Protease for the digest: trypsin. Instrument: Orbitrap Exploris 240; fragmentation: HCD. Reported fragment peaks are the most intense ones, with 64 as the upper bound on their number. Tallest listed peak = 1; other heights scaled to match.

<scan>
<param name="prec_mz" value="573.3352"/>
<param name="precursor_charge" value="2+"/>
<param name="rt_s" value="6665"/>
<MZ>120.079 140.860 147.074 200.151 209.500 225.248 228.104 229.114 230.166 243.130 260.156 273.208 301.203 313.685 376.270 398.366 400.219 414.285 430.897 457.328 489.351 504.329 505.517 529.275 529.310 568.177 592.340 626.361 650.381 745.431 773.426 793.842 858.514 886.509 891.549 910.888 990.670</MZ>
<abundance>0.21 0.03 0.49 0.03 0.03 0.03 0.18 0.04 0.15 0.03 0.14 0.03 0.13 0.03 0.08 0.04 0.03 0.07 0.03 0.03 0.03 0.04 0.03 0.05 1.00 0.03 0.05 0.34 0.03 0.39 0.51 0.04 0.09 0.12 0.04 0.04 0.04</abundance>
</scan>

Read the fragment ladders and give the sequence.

The precursor appears at m/z 573.3352 with charge 2+; its neutral mass is 1144.656 Da.

Reading the b ions from the N-terminus, with a proton (1.007) as the start:
b1 301.203: +300.196 = A with the terminal +229.16
b2 414.285: +113.082 = L/I
b3 529.310: +115.025 = D
b4 626.361: +97.051 = P
b5 773.426: +147.065 = F
b6 886.509: +113.083 = L/I
Interval from the last b ion to the full peptide (MH+ less H2O): 241.14 = possibly L/I + Q (order not shown)

Partial sequence: [TMT6plex]-ALDPFL<241.14>. Each L may be isoleucine.

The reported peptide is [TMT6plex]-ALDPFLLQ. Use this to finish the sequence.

241.14 = LQ (calculated 241.143)
Peptide mass: 1144.670 Da (calculated).

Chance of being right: 0.99
Ions assigned:
* 120.08 = immonium F
* 147.07 = y1
* 229.11 = LD internal
* 230.17 = whole tag
* 243.13 = y2-NH3
* 260.16 = y2
* 273.21 = a1
* 301.20 = b1
* 414.29 = b2
* 529.31 = b3
* 626.36 = b4
* 745.43 = a5
* 773.43 = b5
* 858.51 = a6
* 886.51 = b6